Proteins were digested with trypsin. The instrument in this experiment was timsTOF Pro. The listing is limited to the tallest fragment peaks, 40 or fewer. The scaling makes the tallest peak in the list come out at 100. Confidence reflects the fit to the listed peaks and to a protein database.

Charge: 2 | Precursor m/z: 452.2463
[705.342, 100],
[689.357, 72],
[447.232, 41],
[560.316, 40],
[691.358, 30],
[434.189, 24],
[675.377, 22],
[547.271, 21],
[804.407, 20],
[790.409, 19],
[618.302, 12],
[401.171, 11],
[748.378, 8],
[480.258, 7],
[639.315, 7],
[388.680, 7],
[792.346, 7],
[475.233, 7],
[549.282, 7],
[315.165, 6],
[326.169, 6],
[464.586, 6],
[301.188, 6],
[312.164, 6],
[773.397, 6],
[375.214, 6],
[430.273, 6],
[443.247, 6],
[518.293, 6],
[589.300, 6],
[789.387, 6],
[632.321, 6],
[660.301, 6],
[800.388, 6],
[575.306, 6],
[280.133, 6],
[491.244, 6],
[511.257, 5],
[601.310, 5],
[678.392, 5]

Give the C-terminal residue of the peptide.
Lysine [K].

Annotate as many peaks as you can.
* 434.19 = y4
* 547.27 = y5
* 618.30 = y6
* 705.34 = y7
* 804.41 = y8

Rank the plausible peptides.
1. VVSAIGDDK - firm, 99%

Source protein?
Fructokinase (CE91St7_19370, A0AA37KF13), residues 44 to 52 (other genes whose proteins hold it: 5).